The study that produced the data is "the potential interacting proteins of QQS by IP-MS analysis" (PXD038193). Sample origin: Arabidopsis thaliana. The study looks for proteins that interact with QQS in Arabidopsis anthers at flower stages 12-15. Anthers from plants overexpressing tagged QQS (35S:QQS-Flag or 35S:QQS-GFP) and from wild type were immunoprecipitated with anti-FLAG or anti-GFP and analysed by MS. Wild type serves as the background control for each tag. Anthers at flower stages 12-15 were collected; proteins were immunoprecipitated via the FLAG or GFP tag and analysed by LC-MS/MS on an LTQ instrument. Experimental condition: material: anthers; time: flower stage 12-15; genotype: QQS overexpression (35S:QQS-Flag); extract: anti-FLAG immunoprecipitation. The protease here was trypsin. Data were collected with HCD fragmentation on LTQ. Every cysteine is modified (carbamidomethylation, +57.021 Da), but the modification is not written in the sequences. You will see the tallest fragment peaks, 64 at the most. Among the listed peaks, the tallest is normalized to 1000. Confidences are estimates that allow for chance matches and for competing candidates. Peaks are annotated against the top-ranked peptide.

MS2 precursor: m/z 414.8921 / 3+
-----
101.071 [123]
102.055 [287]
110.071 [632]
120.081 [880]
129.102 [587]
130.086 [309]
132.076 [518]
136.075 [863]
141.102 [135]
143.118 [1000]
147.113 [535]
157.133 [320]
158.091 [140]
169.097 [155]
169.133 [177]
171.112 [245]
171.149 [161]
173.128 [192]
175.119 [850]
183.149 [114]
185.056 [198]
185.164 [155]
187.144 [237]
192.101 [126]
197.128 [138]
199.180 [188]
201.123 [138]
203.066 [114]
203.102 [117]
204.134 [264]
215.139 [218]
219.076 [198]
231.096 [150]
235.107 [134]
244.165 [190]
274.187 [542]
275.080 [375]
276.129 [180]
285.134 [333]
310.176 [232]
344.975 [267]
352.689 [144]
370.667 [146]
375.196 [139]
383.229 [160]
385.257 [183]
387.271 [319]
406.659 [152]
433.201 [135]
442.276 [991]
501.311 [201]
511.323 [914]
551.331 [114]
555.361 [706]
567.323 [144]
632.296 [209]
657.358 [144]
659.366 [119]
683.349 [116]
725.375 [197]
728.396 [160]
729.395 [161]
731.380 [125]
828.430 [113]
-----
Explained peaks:
- y1 +R, 175.119
- y3 +PL, 385.257
- y4 +G, 442.276
- y5 +L, 555.361
- b2 +GL, 171.112
- y1-NH3, 158.091
- a2, 143.118
Call: GLDKNCLGPLR
Probability correct: 85%
Other candidates: anything else (confidence 15%)
PTMs: only the fixed ones; Formula: C52H91N17O16S; Precursor mass error: -0.5 ppm; Intensity explained: 22%; Bond coverage: 5 of 10; Neutral mass: 1241.654 Da; Order not shown by the fragments: G1-L2, D3-C6, P9-L10